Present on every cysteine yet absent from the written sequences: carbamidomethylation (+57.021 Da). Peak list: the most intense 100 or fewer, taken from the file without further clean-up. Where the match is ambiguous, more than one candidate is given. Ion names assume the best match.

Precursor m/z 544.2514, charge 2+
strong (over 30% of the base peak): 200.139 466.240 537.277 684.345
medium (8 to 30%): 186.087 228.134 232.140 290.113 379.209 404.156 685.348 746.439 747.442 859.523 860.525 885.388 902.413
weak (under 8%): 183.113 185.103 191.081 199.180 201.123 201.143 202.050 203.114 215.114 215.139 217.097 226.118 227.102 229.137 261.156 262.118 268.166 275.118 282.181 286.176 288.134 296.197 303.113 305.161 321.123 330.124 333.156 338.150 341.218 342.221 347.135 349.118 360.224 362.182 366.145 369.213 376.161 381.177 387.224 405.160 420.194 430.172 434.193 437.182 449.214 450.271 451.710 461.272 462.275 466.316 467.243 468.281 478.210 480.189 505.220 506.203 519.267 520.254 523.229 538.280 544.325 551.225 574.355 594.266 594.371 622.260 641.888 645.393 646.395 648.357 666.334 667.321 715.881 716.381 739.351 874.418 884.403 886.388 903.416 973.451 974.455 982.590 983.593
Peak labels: 232.140 -> y2 +GR | 379.209 -> y3 +F | 466.240 -> y4 +S | 537.277 -> y5 +A | 684.345 -> y6 +F | 902.413 -> y7 +W[Dioxidation] | 451.710 -> y7^2 | 973.451 -> y8 +A | 186.087 -> b3 +GGA | 404.156 -> b4 +W[Dioxidation] | 551.225 -> b5 +F | 622.260 -> b6 +A | 215.114 -> y2-NH3 | 362.182 -> y3-NH3 | 449.214 -> y4-NH3 | 519.267 -> y5-H2O | 520.254 -> y5-NH3 | 666.334 -> y6-H2O | 667.321 -> y6-NH3 | 884.403 -> y7-H2O | 885.388 -> y7-NH3 | 376.161 -> a4 | 523.229 -> a5 | 594.266 -> a6 | 262.118 -> internal-AW[Dioxidation]-CO | 290.113 -> internal-AW[Dioxidation] | 338.150 -> internal-W[Dioxidation]F-CO | 347.135 -> internal-GAW[Dioxidation] | 366.145 -> internal-W[Dioxidation]F | 437.182 -> internal-AW[Dioxidation]F | 405.160 -> b4 13C | 467.243 -> y4 13C | 538.280 -> y5 13C | 685.348 -> y6 13C | 886.388 -> y7-NH3 13C | 903.416 -> y7 13C | 974.455 -> y8 13C
Best candidate: GGAW[Dioxidation]FASFGR (confidence 0.90)
Mods: dioxidation on W4
Elemental formula: C50H66N14O14
Mass error: -0.0 ppm
Cleavages seen: 7 of 9
Protein: NADH dehydrogenase [ubiquinone] flavoprotein 1, mitochondrial (CTHT_0040970, G0SA46)
Protein positions: 284-293
Taxon: Chaetomium thermophilum
Neutral mass: 1086.488 Da
Order not fixed by the main ion series: G9-R10

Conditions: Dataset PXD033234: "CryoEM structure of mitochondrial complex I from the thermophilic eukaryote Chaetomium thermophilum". Taxonomy: Thermochaetoides thermophila. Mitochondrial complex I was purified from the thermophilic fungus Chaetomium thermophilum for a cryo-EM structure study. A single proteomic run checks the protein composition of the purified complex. Recorded for this sample: material: purified mitochondrial complex I. Digest: trypsin. Instrument: Orbitrap Fusion Lumos (fragmentation by HCD).